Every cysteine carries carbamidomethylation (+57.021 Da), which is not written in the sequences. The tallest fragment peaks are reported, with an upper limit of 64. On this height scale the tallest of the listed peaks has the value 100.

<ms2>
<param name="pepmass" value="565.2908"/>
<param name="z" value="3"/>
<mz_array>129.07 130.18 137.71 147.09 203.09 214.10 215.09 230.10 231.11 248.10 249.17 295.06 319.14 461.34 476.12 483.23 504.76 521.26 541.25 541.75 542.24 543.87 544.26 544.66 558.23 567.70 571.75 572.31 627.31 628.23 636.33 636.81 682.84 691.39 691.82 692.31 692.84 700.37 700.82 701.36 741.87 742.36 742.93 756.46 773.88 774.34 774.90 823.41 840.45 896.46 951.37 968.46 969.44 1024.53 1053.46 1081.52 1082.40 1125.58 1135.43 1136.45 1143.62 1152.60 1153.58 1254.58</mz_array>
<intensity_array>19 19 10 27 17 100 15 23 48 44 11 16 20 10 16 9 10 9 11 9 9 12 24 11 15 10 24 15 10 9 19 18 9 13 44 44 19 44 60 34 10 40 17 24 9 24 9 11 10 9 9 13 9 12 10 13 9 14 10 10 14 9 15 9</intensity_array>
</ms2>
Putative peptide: FM[Oxidation]QETERPVQIATK [99%]
Modified residues: oxidation on M2
Molecular formula: C73H120N20O24S
Mass error: +0.0 ppm
Share of listed intensity explained: 36%
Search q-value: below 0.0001
From protein: Aldo/keto reductase (Tery_0458, Q119A8)
Organism: Trichodesmium erythraeum
Order not fixed by the main ion series: E6-R7, P8-V9, Q10-I11
Annotated peaks: 147.09 is y1; 248.10 is y2; 319.14 is y3; 756.46 is y7; 521.26 is y9++; 571.75 is y10++; 636.33 is y11++; 700.82 is y12++; 773.88 is y13++; 295.06 is b2; 567.70 is b9++; 129.07 is y1-H2O; 230.10 is y2-H2O; 231.11 is y2-NH3; 1024.53 is y9-NH3; 1125.58 is y10-NH3; 627.31 is y11-H2O++; 691.82 is y12-H2O++ or y12-NH3++

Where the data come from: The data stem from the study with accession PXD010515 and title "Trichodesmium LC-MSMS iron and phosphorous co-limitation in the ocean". Material from Trichodesmium erythraeum IMS101 was analysed. The sample: strain: IMS101. Enzymatic digestion was performed using trypsin. MS/MS acquired on Orbitrap Fusion. Fragment masses are of low resolution, good to about 0.5 m/z.